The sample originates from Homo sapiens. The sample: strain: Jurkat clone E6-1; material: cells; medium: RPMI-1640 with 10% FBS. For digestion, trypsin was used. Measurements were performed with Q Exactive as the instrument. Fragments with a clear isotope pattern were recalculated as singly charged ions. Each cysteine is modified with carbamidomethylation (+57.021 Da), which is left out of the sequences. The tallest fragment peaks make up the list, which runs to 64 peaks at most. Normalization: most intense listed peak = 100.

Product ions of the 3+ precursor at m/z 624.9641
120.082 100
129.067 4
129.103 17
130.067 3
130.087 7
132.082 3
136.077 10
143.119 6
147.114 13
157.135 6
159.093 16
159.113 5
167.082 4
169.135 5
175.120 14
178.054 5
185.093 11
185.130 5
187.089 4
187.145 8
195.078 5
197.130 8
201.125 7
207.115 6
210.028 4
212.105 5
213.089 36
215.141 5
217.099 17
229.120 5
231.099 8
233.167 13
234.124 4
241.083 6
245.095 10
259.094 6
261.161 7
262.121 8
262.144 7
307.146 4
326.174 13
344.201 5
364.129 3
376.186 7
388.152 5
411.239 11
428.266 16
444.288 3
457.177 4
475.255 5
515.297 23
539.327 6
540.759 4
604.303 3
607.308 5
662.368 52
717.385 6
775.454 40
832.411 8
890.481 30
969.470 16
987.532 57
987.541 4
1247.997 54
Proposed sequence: EEFLAWQHDLEVNDK
ID confidence: 0.99
Modified residues: none
Chemical formula: C84H121N21O28
Theoretical neutral mass: 1871.8690 Da
Error: +0.8 ppm
Explained intensity: 29%
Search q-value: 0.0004
Protein: 5'-AMP-activated protein kinase subunit beta-1 (PRKAB1, Q9Y478)
Neutral mass: 1871.870 Da
Order taken from the database: F3-Q7
Assigned peaks:
120.082 100 imm(F)
129.067 4 unknown
129.103 17 y1-18
130.067 3 unknown
130.087 7 y1-17
132.082 3 unknown
136.077 10 unknown
143.119 6 unknown
147.114 13 y1
157.135 6 unknown
159.093 16 imm(W)
159.113 5 unknown
167.082 4 unknown
169.135 5 unknown
175.120 14 unknown
178.054 5 unknown
185.093 11 unknown
185.130 5 unknown
187.089 4 unknown
187.145 8 unknown
195.078 5 unknown
197.130 8 unknown
201.125 7 unknown
207.115 6 unknown
210.028 4 unknown
212.105 5 unknown
213.089 36 unknown
215.141 5 unknown
217.099 17 unknown
229.120 5 unknown
231.099 8 a2
233.167 13 unknown
234.124 4 unknown
241.083 6 b2-18
245.095 10 unknown
259.094 6 b2
261.161 7 unknown
262.121 8 unknown
262.144 7 y2
307.146 4 unknown
326.174 13 unknown
344.201 5 unknown
364.129 3 unknown
376.186 7 y3
388.152 5 b3-18
411.239 11 unknown
428.266 16 unknown
444.288 3 unknown
457.177 4 unknown
475.255 5 y4
515.297 23 unknown
539.327 6 unknown
540.759 4 y9-17^2
604.303 3 y5
607.308 5 unknown
662.368 52 unknown
717.385 6 y6
775.454 40 unknown
832.411 8 y7
890.481 30 unknown
969.470 16 y8
987.532 57 unknown
987.541 4 unknown
1247.997 54 unknown